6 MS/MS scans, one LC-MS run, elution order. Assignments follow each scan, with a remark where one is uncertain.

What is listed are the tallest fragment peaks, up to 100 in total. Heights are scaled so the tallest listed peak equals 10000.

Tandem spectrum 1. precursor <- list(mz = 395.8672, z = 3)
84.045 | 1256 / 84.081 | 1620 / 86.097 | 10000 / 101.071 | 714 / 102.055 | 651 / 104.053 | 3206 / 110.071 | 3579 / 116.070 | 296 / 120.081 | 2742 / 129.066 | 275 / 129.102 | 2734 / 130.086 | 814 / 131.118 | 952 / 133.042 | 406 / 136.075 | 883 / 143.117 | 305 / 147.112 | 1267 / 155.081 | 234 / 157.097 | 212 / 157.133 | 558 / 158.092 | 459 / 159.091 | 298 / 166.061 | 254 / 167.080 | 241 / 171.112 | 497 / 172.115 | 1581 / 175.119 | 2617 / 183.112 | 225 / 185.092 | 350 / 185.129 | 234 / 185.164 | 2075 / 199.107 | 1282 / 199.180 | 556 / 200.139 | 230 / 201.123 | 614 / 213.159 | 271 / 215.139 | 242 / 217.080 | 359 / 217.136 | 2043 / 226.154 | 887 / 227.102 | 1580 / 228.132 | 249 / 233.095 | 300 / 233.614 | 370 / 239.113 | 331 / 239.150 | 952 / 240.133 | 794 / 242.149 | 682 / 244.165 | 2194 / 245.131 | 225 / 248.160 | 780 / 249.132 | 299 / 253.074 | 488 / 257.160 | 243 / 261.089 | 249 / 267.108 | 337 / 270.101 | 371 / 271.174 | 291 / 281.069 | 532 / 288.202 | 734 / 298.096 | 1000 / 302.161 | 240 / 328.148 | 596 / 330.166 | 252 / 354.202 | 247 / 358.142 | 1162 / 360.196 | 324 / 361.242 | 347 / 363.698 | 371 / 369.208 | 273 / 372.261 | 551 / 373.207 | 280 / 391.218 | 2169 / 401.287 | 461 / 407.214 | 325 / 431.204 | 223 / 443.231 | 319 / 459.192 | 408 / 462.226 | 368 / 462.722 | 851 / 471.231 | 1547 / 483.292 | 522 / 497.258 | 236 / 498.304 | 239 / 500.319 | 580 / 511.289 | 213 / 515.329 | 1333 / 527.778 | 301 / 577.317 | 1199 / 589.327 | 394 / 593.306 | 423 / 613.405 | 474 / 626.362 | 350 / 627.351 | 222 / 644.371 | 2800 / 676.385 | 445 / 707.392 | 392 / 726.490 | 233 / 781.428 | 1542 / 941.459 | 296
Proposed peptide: MLC[Carbamidomethyl]HENLIR - 0.99
Monoisotopic mass: 1184.5794 Da | Matched intensity: 48% | Bond coverage: 8 of 8 | Protein: Serine protease inhibitor Kazal-type 5 (SPINK5, Q9NQ38) | Organism: Homo sapiens | Observed mass: 1184.580 Da
Annotated peaks:
ion	m/z
E-H2O immonium	84.045
L/I immonium	86.097
E immonium	102.055
M immonium	104.053
H immonium	110.071
C(cam) immonium	133.042
y1-NH3	158.092
y1	175.119
int(NL-CO)	200.139
a2	217.136
int(NL)	228.132
int(HE-CO)	239.113
b2	245.131
int(HE)	267.108
int(C[Carbamidomethyl]H-CO)	270.101
y2-NH3	271.174
y2	288.202
int(C[Carbamidomethyl]H)	298.096
y6^2	391.218
y3	401.287
y7-H2O^2	462.226
y7-NH3^2	462.722
y7^2	471.231
y4-NH3	498.304
y4	515.329
y8^2	527.778
y5-H2O	626.362
y5-NH3	627.351
y5	644.371
y6	781.428
y7	941.459

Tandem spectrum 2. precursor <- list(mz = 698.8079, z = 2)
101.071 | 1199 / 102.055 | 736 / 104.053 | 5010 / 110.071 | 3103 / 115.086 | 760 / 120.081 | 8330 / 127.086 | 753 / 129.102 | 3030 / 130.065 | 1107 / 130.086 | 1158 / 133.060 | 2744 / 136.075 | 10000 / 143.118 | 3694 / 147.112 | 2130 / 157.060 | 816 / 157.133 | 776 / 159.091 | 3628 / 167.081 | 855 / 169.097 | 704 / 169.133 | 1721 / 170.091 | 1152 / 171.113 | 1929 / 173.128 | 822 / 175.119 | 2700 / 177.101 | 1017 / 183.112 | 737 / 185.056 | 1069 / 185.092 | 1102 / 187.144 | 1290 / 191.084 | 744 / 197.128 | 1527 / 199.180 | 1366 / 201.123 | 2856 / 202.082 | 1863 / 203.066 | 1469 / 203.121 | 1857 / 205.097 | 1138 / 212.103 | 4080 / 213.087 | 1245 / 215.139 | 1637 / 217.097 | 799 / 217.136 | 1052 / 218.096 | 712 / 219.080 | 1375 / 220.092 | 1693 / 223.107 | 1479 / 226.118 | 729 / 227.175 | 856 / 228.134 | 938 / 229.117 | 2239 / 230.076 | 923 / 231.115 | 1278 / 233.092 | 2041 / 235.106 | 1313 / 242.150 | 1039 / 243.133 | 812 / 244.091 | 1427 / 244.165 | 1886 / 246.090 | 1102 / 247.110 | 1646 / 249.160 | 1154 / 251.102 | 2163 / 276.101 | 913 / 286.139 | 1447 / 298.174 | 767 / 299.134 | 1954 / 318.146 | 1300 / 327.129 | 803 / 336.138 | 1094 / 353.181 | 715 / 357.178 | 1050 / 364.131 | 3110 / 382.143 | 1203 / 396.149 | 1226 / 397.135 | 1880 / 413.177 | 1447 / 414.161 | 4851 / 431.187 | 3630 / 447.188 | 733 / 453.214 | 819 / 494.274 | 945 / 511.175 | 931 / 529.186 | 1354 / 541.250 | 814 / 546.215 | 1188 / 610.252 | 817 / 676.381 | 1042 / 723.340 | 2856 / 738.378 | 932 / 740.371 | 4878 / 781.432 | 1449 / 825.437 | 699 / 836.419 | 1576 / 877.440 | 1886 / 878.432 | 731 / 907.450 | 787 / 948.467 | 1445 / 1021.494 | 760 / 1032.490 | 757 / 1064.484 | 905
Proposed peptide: YSMVELQDPNSN - 0.99
Monoisotopic mass: 1395.5976 Da | Matched intensity: 34% | Bond coverage: 8 of 11 | Protein: Alpha-2-macroglobulin-like protein 1 (A2ML1, A8K2U0) | Organism: Homo sapiens | Observed mass: 1395.601 Da
Annotated peaks:
ion	m/z
Q immonium	101.071
E immonium	102.055
M immonium	104.053
y1	133.060
Y immonium	136.075
y2-H2O	202.082
y2-NH3	203.066
y2	220.092
a2	223.107
b2-H2O	233.092
b2	251.102
int(PNS)	299.134
int(SMV)	318.146
int(DPN)	327.129
int(LQD)	357.178
b3-H2O	364.131
b3	382.143
y4-H2O	413.177
y4-NH3	414.161
y4	431.187
int(SMVE)	447.188
y5-NH3	529.186
y5	546.215
b5	610.252
b6	723.340

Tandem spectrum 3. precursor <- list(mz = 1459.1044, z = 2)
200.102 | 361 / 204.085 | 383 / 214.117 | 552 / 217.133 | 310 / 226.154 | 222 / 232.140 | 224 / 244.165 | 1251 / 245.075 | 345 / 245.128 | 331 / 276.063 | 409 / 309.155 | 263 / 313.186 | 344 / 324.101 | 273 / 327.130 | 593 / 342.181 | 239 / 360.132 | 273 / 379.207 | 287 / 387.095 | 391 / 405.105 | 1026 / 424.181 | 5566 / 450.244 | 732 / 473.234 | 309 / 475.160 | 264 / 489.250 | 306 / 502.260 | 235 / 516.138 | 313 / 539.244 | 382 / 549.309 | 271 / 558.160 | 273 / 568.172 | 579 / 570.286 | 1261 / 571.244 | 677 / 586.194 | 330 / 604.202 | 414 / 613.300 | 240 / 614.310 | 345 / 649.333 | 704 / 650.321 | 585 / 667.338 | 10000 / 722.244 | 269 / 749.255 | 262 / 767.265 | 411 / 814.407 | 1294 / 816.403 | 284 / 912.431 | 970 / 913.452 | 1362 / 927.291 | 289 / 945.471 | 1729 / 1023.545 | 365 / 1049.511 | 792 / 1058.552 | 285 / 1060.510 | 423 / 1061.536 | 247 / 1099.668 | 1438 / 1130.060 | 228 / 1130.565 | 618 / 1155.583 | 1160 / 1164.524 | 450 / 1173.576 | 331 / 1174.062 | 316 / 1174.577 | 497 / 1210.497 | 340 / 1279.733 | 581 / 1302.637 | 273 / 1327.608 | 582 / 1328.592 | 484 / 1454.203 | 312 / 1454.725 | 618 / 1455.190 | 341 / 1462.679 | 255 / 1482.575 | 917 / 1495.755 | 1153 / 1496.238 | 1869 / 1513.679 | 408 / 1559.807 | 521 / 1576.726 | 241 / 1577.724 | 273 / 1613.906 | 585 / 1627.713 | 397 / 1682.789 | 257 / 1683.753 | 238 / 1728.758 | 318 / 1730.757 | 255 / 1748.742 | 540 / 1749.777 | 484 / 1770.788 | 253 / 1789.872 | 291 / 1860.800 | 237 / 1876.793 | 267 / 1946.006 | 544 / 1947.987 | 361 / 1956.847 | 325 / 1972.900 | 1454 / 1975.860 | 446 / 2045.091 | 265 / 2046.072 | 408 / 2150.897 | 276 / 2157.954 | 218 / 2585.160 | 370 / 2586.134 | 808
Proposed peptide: AQC[Carbamidomethyl]DEYC[Carbamidomethyl]IQGDN[Deamidated]C[Carbamidomethyl]FPIMFPPNDPK - 0.70; or AQC[Carbamidomethyl]DEYC[Carbamidomethyl]IQ[Deamidated]GDNC[Carbamidomethyl]FPIMFPPNDPK - 0.15; or AQC[Carbamidomethyl]DEYC[Carbamidomethyl]IQGDNC[Carbamidomethyl]FPIMFPPNDPK at M+1 - 0.05
Protein: Lactoperoxidase (LPO, P22079) | Organism: Homo sapiens | Observed mass: 2916.194 Da
Annotated peaks (first sequence):
ion	m/z
b2	200.102
y2-H2O	226.154
y2	244.165
int(PPN)	309.155
int(PND)	327.130
int(PIM)	342.181
b3	360.132
int(C[Carbamidomethyl]DE-H2O)	387.095
int(C[Carbamidomethyl]DE)	405.105
int(PPND)	424.181
y4	473.234
b4	475.160
int(FPIM)	489.250
int(C[Carbamidomethyl]DEY)	568.172
y5	570.286
b5-H2O	586.194
b5	604.202
y6-H2O	649.333
y6	667.338
b6-H2O	749.255
b6	767.265
y7	814.407
b7	927.291
y10	1155.583
y11	1302.637
y12	1462.679
y13	1577.724
y16-NH3	1860.800
y17-H2O	1972.900

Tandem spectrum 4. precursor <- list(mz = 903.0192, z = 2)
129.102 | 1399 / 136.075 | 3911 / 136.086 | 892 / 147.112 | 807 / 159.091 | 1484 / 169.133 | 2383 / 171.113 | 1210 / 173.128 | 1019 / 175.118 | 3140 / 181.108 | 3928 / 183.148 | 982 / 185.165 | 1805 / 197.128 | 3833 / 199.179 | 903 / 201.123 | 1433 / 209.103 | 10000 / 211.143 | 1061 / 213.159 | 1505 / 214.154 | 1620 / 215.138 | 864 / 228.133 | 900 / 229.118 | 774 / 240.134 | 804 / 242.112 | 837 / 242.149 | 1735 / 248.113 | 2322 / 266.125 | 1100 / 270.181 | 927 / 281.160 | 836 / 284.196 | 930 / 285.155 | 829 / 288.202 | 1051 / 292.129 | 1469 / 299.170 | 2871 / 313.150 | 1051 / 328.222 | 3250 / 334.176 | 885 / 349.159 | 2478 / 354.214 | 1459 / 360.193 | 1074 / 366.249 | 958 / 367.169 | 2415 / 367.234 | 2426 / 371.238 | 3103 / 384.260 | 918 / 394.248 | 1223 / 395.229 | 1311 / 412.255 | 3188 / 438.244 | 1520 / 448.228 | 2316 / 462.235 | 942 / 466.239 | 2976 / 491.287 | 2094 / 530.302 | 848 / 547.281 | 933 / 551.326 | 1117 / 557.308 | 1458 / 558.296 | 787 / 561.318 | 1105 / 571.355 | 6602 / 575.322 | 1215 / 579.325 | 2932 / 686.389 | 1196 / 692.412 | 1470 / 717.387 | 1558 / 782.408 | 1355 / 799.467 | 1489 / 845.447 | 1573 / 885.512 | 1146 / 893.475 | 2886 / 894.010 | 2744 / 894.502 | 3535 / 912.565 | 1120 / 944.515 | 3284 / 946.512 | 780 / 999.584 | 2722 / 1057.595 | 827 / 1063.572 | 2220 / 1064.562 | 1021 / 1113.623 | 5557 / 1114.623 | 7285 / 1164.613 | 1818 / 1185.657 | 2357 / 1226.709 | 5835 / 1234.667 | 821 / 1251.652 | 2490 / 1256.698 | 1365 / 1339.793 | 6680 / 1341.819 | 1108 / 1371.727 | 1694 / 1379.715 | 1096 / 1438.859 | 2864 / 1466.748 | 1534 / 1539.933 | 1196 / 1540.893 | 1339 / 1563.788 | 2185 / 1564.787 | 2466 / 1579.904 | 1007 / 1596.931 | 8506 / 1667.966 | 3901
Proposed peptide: HAGTVLLNSLLDTVPVR - 0.99
Monoisotopic mass: 1804.0207 Da | Matched intensity: 60% | Bond coverage: 14 of 16 | Protein: Phospholipid transfer protein (PLTP, P55058) | Organism: Homo sapiens | Observed mass: 1804.024 Da
Annotated peaks:
ion	m/z
int(VP-CO)	169.133
int(TV-CO)	173.128
y1	175.118
a2	181.108
int(VL-CO)	185.165
int(VP)	197.128
int(TV)	201.123
b2	209.103
int(VL)	213.159
int(LN)	228.133
int(LD)	229.118
b3-H2O	248.113
b3	266.125
b4-H2O	349.159
y3-NH3	354.214
b4	367.169
y3	371.238
b9-H2O^2	438.244
b5-H2O	448.228
b5	466.239
y9-H2O^2	491.287
b11-H2O^2	551.326
y10^2	557.308
b6-H2O	561.318
y5	571.355
b6	579.325
y6	686.389
b7	692.412
y7	799.467
b9	893.475
p-H2O^2	894.010
p-NH3^2	894.502
y8	912.565
y9	999.584
y10	1113.623
y10+i	1114.623
y11	1226.709
b12	1234.667
y12	1339.793
y13	1438.859
y15-NH3	1579.904
y15	1596.931
y16	1667.966

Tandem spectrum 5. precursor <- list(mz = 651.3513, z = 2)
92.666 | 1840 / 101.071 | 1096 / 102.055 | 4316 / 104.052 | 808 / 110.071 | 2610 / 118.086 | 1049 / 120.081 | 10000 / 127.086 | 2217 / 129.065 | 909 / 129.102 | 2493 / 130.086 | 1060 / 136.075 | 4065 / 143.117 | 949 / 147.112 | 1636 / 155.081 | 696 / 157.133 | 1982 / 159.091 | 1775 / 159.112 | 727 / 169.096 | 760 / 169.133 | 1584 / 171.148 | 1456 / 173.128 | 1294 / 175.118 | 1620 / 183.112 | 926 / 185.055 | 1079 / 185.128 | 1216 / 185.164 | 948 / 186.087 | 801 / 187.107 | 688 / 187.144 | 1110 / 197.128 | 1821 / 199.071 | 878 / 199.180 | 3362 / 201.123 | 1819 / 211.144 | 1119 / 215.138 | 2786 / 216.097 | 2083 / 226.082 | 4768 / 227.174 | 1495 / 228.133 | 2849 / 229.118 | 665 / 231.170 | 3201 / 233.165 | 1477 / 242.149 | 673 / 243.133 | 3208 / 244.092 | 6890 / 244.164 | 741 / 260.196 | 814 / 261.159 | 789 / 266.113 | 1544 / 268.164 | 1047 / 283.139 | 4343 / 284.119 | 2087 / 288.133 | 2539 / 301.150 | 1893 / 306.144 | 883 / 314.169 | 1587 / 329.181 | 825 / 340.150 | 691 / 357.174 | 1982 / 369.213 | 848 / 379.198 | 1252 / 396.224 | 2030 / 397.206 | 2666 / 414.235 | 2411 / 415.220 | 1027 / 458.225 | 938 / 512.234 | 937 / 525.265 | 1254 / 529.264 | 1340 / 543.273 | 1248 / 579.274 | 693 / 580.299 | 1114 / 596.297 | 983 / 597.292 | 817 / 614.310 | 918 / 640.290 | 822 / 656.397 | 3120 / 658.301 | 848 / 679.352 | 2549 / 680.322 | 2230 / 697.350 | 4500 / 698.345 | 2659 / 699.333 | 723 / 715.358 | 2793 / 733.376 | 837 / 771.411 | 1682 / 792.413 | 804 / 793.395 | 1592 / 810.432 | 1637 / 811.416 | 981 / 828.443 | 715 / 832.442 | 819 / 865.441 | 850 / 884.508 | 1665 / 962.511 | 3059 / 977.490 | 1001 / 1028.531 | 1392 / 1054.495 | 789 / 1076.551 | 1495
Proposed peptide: [Carbamyl]-EKLEATINELV - 0.60; or EK[Carbamyl]LEATINELV - 0.25
The peaks do not settle the modification site.
Protein: Thioredoxin (TXN, P10599) | Organism: Homo sapiens | Observed mass: 1300.688 Da
Annotated peaks (first sequence):
ion	m/z
E immonium	102.055
y1	118.086
y2	231.170
b2-H2O	283.139
b2-NH3	284.119
b2	301.150
int(LEA)	314.169
int(TIN)	329.181
int(INE)	357.174
b3-H2O	396.224
b3-NH3	397.206
b3	414.235
int(LEAT)	415.220
int(TINE)	458.225
b4-H2O	525.265
b4	543.273
b5-H2O	596.297
b5-NH3	597.292
b5	614.310
b6-H2O	697.350
b6	715.358
b7-H2O	810.432
b7-NH3	811.416
b7	828.443
b9-NH3	1054.495

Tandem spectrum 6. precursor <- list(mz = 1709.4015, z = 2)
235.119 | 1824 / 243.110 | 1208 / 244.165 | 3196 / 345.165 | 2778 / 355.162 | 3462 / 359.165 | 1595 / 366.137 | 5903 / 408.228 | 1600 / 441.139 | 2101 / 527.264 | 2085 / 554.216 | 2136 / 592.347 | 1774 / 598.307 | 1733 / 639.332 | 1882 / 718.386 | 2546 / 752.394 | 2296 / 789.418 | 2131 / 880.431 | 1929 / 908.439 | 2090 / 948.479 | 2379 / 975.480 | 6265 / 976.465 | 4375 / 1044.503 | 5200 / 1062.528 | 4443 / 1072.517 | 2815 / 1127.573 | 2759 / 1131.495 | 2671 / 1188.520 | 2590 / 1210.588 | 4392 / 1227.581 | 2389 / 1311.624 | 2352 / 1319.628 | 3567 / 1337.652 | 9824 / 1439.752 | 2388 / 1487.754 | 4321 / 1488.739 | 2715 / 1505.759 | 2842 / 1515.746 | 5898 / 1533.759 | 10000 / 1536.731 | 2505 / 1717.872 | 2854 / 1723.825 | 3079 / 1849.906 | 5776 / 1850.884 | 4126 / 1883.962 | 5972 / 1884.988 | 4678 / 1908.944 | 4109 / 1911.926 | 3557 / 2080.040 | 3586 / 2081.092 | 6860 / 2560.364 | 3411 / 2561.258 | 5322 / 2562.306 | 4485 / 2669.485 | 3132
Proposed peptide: HPQELLASADFQPVPSIVGVNNN[Deamidated]EFGWLIPK - 0.40; or HPQELLASADFQPVPSIVGVN[Deamidated]NNEFGWLIPK - 0.25; or HPQELLASADFQPVPSIVGVNN[Deamidated]NEFGWLIPK - 0.25
Protein: Cocaine esterase (CES2, O00748) | Organism: Homo sapiens | Observed mass: 3416.788 Da
Annotated peaks (first sequence):
ion	m/z
b2	235.119
y2	244.165
b3-H2O	345.165
int(PQE)	355.162
b6	718.386
b7	789.418
b10-H2O	1044.503
b10	1062.528
b12-H2O	1319.628
b12	1337.652
y13	1488.739
b14-H2O	1515.746
b14	1533.759
b16	1717.872
y17	1884.988
y19	2081.092

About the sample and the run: Sample organism: Homo sapiens. Sample conditions: material: saliva. Proteolytic enzyme: trypsin. Setup: Q Exactive, HCD.